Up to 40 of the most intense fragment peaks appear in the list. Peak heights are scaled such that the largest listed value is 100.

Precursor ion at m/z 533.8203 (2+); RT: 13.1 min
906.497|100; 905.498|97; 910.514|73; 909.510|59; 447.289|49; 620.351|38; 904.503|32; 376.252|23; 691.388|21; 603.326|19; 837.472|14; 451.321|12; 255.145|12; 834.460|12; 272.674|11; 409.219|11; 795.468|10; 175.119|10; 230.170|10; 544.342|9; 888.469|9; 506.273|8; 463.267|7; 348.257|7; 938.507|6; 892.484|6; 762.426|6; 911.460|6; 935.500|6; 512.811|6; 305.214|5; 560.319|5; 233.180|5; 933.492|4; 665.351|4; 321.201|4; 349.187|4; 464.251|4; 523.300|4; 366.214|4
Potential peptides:
- (tmtpro)-AAPPPGPR	confident
Mods: a TMTpro tag on the N-terminus
Formula: C42[13C]7H80N12[15N]2O12
Calculated mass: 1065.6256 Da
Mass error: +0.4 ppm
Intensity explained: 31%
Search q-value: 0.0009
Source protein: G protein-regulated inducer of neurite outgrowth 1 (Gprin1, Q3UNH4)
Protein positions: 697-704
Precursor neutral mass: 1065.626 Da
Residues the ladder does not order: P4-G6
Fragment ions:
b(2) 447.29
y(6) 620.35
b(1) 376.25
y(7) 691.39
y(6)-NH3 603.33
y(2)-NH3 255.15
y(4)-NH3 409.22
b(6) 795.47
y(1) 175.12
b(3) 544.34
y(5)-NH3 506.27
a(1) 348.26
tag ion 305.21
int. PPPG 349.19
y(5) 523.30

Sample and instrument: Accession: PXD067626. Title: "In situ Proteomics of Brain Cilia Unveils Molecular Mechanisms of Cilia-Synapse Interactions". Taxon: Mus musculus. Recorded for this sample: extract: streptavidin-enriched biotinylated proteins; fraction: fraction 5. The proteins were cleaved with trypsin. Tandem mass spectra were obtained by HCD.